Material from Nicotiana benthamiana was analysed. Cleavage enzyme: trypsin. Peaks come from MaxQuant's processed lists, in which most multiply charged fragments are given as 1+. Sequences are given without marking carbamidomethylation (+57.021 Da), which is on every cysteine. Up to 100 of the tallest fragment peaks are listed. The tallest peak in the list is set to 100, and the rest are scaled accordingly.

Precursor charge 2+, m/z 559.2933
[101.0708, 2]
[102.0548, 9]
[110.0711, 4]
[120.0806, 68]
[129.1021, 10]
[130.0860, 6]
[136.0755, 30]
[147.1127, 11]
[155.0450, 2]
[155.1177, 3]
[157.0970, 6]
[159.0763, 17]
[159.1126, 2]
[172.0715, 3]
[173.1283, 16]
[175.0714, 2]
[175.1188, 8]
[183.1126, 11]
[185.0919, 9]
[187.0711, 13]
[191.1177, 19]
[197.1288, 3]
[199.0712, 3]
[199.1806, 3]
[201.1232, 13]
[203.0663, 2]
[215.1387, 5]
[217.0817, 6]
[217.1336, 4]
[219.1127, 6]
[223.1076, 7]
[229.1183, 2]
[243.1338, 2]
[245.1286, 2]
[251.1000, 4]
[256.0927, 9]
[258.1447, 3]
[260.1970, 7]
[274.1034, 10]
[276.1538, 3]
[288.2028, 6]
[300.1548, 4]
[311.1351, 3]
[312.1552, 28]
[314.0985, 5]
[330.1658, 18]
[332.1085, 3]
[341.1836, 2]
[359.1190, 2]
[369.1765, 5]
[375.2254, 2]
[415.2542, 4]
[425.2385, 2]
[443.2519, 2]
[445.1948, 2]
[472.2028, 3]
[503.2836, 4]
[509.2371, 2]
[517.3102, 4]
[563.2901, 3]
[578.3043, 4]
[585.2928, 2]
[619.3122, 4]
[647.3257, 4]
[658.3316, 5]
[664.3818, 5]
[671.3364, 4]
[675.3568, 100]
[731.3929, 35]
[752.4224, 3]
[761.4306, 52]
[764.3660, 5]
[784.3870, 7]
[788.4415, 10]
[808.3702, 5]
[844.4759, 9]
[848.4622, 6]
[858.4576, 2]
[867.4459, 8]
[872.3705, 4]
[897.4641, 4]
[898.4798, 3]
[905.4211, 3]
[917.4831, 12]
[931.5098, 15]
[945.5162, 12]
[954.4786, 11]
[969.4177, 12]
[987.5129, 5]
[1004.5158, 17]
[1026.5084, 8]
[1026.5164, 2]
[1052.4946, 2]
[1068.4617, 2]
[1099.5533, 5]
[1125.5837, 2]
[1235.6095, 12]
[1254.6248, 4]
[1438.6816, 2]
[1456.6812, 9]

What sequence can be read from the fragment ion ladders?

Charge 2+ and m/z 559.2933 put the neutral mass of the precursor at 1116.572 Da.

y series, reading in from the C-terminus, initial value water plus a proton (19.018):
y1 147.1127: +128.0949 = K
y2 260.1970: +113.0843 = L/I
y3 375.2254: +115.0284 = D
y4 503.2836: +128.0582 = Q
y6 731.3929: +228.1093 = a gap, perhaps D + L/I, or E + V, or M + P
y7 844.4759: +113.0830 = L/I
y8 931.5098: +87.0339 = S
Final y -> MH+: 186.07 = a gap, perhaps W, or A + D, or E + G

Take a proton (1.007) as the start and read the b series from the N-terminus:
b(n) 187.0711: +186.0638 = a gap, perhaps W, or A + D, or E + G
b(n) 274.1034: +87.0323 = S

These singly charged ions give only part of the sequence: [gap 186.0638]SL[gap 228.1093]QDLK. L stands for leucine or isoleucine, which have the same mass.

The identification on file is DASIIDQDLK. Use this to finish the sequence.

DA accounts for the 186.0638 gap (calc. 186.064).
ID accounts for the 228.1093 gap (calc. 228.111).
Its calculated mass is 1116.566 Da, and the precursor gives 1116.572.

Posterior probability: 0.90
Identified fragments:
101.07  Imm-Q
129.10  y1-H2O
130.09  y1-NH3
147.11  y1
159.08  a2
187.07  b2
256.09  b3-H2O
260.20  y2
274.10  b3
369.18  b4-H2O
375.23  y3
503.28  y4
731.39  y6
844.48  y7
931.51  y8